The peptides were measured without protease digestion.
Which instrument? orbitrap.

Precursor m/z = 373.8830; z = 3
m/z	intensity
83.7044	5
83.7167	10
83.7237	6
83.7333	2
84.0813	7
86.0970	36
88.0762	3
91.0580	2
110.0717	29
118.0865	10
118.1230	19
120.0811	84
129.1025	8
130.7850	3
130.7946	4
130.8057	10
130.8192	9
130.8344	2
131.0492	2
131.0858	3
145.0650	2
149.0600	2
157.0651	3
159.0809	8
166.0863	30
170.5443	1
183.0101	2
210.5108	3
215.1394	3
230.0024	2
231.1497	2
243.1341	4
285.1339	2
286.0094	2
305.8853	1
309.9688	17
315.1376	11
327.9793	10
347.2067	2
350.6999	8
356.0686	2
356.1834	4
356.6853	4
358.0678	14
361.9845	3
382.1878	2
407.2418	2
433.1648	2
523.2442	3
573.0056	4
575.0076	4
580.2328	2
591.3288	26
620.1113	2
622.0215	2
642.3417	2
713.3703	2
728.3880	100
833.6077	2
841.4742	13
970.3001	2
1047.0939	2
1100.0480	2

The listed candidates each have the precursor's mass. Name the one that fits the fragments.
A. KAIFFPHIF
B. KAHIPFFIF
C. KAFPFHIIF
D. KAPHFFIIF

Chosen: C (KAFPFHIIF).

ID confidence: confident
Labelled peaks: 166.09: y1, 347.21: b3, 591.33: b5, 728.39: b6, 841.47: b7, 356.18: b6-NH3 2+, 285.13: int FH, 382.19: int PFH, 84.08: imm K-NH3, 86.10: imm L/I, 110.07: imm H, 120.08: imm F